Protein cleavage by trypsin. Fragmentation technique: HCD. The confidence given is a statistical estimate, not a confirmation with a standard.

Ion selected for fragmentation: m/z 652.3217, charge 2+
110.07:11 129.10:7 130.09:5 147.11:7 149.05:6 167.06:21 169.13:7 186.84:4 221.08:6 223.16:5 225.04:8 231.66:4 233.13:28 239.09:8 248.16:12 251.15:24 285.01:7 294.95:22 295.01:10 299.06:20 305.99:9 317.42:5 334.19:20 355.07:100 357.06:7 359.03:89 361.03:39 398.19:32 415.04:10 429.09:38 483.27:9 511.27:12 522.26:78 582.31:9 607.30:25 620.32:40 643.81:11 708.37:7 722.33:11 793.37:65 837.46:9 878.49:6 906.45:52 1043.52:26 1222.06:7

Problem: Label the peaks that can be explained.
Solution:
147.11 y1 +K
248.16 y2 +T
607.30 y6
722.33 y7 +D
793.37 y8 +A
906.45 y9 +L
1043.52 y10 +H
522.26 y10++
398.19 b3 +M(ox)IH
511.27 b4 +L
582.31 b5 +A
129.10 y1-H2O
130.09 y1-NH3
334.19 b3-CH4SO
233.13 a2
483.27 a4
620.32 p-CH4SO++
643.81 p-NH3++
223.16 internal-IH-CO
251.15 internal-IH
110.07 H immonium

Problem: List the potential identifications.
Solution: {"M(ox)IHLADSSGQTK": 0.99}

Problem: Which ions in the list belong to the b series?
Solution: b3, b4 and b5.

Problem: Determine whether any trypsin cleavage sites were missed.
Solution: No, none.